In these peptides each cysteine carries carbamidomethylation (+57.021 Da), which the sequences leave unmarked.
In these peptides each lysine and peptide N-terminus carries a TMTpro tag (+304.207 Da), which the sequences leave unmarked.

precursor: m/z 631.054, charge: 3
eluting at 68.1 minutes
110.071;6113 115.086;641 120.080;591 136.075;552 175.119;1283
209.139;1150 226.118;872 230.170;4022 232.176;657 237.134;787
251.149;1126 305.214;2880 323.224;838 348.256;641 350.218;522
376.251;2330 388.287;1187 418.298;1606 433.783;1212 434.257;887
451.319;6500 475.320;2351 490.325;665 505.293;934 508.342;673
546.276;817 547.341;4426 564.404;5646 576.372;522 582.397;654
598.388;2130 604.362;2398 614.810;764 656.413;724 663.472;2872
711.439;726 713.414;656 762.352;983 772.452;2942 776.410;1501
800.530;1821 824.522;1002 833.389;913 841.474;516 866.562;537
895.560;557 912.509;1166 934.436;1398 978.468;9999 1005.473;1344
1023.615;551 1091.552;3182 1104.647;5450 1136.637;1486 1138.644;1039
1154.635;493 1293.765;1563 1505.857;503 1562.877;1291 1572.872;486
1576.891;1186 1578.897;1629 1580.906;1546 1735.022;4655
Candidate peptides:
* EKALENFK, strong, 85%
* EKLAENFK, very weak, 5%
The order of two neighbouring residues is in doubt.
Modifications: only the fixed ones
Elemental formula: C68[13C]21H146N14[15N]6O23
Matched intensity: 15%
Bonds covered: 5 of 7
Species: Mus musculus
Measured neutral mass: 1890.140 Da
Annotation for the leading candidate: Imm-F at 120.080; intact tag at 305.214; b2(2+) at 433.783; b1 at 434.257; y1 at 451.319; y2 at 598.388; y4 at 841.474; b2 at 866.562; b6 at 1293.765

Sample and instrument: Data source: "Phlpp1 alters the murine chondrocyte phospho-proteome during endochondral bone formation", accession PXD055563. The sample is from Mus musculus. Recorded for this sample: material: chondrocytes; extract: total protein (unenriched); fraction: 10. The protein sample was treated with trypsin for digestion. The data come from Orbitrap Fusion Lumos.